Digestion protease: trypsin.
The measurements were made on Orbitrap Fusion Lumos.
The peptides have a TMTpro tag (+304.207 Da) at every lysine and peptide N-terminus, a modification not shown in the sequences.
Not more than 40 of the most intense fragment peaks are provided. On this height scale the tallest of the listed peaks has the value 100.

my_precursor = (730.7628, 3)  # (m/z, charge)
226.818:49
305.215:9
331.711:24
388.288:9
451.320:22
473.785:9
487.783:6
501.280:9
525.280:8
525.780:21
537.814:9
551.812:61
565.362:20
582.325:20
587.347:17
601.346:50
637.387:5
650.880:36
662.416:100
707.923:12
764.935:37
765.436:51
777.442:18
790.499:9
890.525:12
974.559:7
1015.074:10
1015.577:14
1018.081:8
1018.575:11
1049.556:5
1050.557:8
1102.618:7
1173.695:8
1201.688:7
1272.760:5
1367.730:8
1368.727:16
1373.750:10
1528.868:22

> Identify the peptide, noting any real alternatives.
DREGIVQVVLDPNK
Confidence: 0.99

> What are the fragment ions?
451.320 (y1 +K) | 565.362 (y2 +N) | 662.416 (y3 +P) | 331.711 (y3(2+)) | 777.442 (y4 +D) | 890.525 (y5 +L) | 974.559 (b6) | 487.783 (b6(2+)) | 1102.618 (b7 +Q) | 551.812 (b7(2+)) | 1201.688 (b8 +V) | 601.346 (b8(2+)) | 650.880 (b9(2+) +V) | 1528.868 (b11 +LD) | 764.935 (b11(2+)) | 1173.695 (a8) | 305.215 (cleaved tag) | 765.436 (b11(2+) M+1)

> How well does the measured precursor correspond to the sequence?
The calculated m/z comes out at 730.7628, for an error of 0.0 ppm.

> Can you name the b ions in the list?
b6, b7, b8, b9 and b11.